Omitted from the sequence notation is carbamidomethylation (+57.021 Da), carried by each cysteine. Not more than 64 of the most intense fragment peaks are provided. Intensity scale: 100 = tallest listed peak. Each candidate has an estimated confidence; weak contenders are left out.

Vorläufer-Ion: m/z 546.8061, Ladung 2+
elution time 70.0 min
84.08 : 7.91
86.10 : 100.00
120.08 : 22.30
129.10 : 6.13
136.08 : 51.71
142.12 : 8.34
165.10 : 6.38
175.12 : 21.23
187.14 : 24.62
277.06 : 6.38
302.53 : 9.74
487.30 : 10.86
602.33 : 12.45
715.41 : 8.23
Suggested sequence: ITYLDALQR
Chance of being right: 0.99
Lower-ranked matches: none
Modifications: none
Molecular formula: C49H81N13O15
Monoisotopic mass: 1091.5975 Da
Share of listed intensity explained: 77%
Bonds covered: 4 of 8
Observed mass: 1091.598 Da
Annotation: [(86.10, "immonium L/I"), (136.08, "immonium Y"), (175.12, "y1"), (187.14, "a2"), (487.30, "y4"), (602.33, "y5"), (715.41, "y6")]

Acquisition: Sampled organism(s): Microbacterium sp. LEw-1055. Sample details: strain: Viu22. Cleavage enzyme: trypsin. The instrument used was Q Exactive HF.